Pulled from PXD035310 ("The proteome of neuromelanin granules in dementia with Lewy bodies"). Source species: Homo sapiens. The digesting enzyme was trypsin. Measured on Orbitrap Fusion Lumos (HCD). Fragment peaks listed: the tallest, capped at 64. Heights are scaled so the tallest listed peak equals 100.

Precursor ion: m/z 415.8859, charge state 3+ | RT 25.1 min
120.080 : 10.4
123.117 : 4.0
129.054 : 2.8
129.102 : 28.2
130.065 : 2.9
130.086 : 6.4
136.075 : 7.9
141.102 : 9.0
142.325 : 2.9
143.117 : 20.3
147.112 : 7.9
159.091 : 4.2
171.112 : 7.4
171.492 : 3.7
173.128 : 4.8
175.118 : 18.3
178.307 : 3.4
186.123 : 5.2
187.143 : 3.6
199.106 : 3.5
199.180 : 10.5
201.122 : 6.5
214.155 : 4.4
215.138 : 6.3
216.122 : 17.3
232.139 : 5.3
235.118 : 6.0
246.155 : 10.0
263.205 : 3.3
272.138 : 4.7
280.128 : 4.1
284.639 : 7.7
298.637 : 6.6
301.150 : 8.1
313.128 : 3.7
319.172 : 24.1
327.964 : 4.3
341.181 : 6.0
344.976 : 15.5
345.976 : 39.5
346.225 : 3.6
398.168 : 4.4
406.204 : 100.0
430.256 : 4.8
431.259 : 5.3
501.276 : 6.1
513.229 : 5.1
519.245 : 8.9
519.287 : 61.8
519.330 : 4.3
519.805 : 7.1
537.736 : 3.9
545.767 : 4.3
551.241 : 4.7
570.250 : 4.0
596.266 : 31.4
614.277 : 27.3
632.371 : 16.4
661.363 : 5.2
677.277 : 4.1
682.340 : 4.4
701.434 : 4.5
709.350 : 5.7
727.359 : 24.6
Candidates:
- (+57.02)-KDDPTLLSSGR [about even, 50%]
- KD(+57.02)DPTLLSSGR [less likely, 20%]
- K(+57.02)DDPTLLSSGR [less likely, 10%]
Too few site-determining ions to place the modification firmly.
Source protein: Protein-L-isoaspartate(D-aspartate) O-methyltransferase (PCMT1, P22061) | Residues: 125-135 | Neutral mass: 1244.636 Da
Ions assigned under the best match: y(1) +R (175.118), y(2) +G (232.139), y(3) +S (319.172), y(4) +S (406.204), y(5) +L (519.287), y(6) +L (632.371), b(1) +(+57.02)-K (186.123), b(2) +D (301.150), b(4) +DP (513.229), b(5) +T (614.277), b(6) +L (727.359), y(5)-H2O (501.276), b(3)-H2O (398.168), b(5)-H2O (596.266), b(5)-H2O^2 (298.637), b(6)-H2O (709.350), PT-CO internal (171.112), LS-CO internal (173.128), TL-CO internal (187.143), PT internal (199.106), LS internal (201.122), TL internal (215.138)